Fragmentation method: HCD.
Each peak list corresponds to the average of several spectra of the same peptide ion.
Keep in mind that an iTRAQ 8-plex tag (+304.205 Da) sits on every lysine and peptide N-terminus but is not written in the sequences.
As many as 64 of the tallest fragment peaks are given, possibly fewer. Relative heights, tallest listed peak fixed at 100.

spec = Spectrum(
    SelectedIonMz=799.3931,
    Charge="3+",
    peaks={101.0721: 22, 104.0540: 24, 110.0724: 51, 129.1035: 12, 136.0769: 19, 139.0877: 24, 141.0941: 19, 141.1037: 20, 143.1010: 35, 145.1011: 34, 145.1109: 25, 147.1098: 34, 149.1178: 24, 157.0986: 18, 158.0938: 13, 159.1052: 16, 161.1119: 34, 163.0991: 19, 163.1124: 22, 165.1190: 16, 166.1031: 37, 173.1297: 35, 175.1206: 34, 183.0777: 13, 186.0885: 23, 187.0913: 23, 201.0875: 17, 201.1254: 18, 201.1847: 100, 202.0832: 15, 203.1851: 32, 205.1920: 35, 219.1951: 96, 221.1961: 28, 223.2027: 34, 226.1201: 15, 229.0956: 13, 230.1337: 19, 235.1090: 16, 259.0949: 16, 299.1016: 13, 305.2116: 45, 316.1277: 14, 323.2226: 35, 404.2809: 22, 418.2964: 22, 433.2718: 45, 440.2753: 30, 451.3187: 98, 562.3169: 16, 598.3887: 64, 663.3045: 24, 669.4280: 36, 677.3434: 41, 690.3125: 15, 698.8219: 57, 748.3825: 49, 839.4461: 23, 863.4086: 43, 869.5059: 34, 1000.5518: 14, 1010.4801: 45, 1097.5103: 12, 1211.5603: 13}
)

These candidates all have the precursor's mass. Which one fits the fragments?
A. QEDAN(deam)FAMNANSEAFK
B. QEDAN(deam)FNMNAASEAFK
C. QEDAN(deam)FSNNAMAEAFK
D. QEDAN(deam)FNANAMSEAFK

Answer: C
Matched b and y ions per candidate: 9 for A, 9 for B, 13 for C and 9 for D.

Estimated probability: 99%
Peak labels: y1 +K 451.3187, y2 +F 598.3887, y3 +A 669.4280, y5 +AE 869.5059, y6 +M 1000.5518, b1 +Q 433.2718, b2 +E 562.3169, b3 +D 677.3434, b4 +A 748.3825, b5 +N(deam) 863.4086, b6 +F 1010.4801, b7 +S 1097.5103, b8 +N 1211.5603, int SNN 316.1277, imm(Q) 101.0721, imm(M) 104.0540, intact tag 305.2116